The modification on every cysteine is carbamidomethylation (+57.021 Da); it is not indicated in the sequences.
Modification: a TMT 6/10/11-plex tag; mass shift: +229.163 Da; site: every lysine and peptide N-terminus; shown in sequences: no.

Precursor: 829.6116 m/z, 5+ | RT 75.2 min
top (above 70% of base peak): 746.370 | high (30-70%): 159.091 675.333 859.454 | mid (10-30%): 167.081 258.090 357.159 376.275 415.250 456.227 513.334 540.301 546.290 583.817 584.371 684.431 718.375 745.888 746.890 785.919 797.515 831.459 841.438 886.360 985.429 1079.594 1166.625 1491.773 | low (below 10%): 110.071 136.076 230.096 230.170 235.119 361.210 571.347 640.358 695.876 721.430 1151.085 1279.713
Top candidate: GQMEAIPCVVGDEEVWTSDIQYQLSPFNHAHK
Estimated confidence: 0.90
Precursor error: -0.5 ppm
Explained intensity: 79%
Cleavages seen: 14 of 31
From protein: Delta-1-pyrroline-5-carboxylate dehydrogenase, mitochondrial (Aldh4a1, Q8CHT0)
Protein's organism: Mus musculus
Precursor neutral mass: 4143.022 Da
Residues whose order the peaks leave open: G1-Q2, P7-V15, W16-Q21, Y22-Q23, P26-N28
Fragment ions: imm(H) = 110.071, imm(Y) = 136.076, imm(W) = 159.091, int. PC-28 = 230.096, cleaved tag = 230.170, int. PC = 258.090, int. PCV = 357.159, y1 = 376.275, b2 = 415.250, int. PCVV = 456.227, y2 = 513.334, y7^2 = 540.301, b3 = 546.290, y8^2 = 583.817, y3 = 584.371, y9^2 = 640.358, b4 = 675.333, y10-17^2 = 695.876, a5 = 718.375, y4 = 721.430, b5 = 746.370, y11^2 = 785.919, a6 = 831.459, b6-18 = 841.438, b6 = 859.454, y7 = 1079.594, y17^2 = 1151.085, y8 = 1166.625, y9 = 1279.713

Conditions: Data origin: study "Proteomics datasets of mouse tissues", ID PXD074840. Derived from Mus musculus. The enzyme used for digestion was trypsin. These are HCD spectra acquired on Orbitrap Exploris 240.